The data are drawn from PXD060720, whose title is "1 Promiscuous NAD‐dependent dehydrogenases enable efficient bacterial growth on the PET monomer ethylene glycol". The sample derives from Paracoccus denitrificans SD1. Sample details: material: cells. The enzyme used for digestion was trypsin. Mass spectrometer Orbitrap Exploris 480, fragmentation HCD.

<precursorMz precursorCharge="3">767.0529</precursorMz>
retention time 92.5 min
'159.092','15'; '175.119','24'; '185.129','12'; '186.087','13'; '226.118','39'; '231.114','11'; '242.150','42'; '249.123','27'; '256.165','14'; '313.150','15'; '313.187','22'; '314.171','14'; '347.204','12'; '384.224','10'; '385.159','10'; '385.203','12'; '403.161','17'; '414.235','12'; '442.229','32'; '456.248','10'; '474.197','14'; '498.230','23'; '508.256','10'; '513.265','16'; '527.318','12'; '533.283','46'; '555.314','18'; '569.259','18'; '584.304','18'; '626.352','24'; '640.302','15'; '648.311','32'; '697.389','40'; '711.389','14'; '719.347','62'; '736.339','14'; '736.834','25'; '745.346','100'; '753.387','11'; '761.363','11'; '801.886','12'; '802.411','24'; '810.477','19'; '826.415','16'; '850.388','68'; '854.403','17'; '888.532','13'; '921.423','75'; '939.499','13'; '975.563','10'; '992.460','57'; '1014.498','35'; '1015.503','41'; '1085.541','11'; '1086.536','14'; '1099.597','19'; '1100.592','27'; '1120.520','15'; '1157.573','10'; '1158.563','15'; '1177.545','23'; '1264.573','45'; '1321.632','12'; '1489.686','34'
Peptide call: GALAEIAALPQSGQAAMADWTAR [almost certain]
Theoretical neutral mass: 2298.1427 Da
Bonds covered: 18 of 22
Source protein: Phage tail protein (Pden_1996, A1B3J4)
Position in protein: 482-504
Measured neutral mass: 2298.137 Da
Residues the ladder does not order: G1-L3, P10-Q11, T21-A22
Fragment matches: 159.092 [Imm-W]; 175.119 [y1+]; 185.129 [internal AL]; 186.087 [internal GQ]; 226.118 [internal PQ]; 242.150 [b3+]; 256.165 [internal ALA]; 313.150 [internal PQS]; 313.187 [b4+]; 314.171 [internal LAE]; 347.204 [y3+]; 403.161 [internal DWT]; 414.235 [a5+]; 442.229 [b5+]; 474.197 [internal ADWT]; 498.230 [internal PQSGQ]; 527.318 [a6+]; 533.283 [y4+]; 555.314 [b6+]; 626.352 [b7+]; 648.311 [y5+]; 697.389 [b8+]; 719.347 [y6+]; 736.339 [y14-H2O++]; 736.834 [y14-NH3++]; 745.346 [y14++]; 801.886 [y15++]; 810.477 [b9+]; 850.388 [y7+]; 921.423 [y8+]; 992.460 [y9+]; 1120.520 [y10+]; 1177.545 [y11+]; 1264.573 [y12+]; 1489.686 [y14+]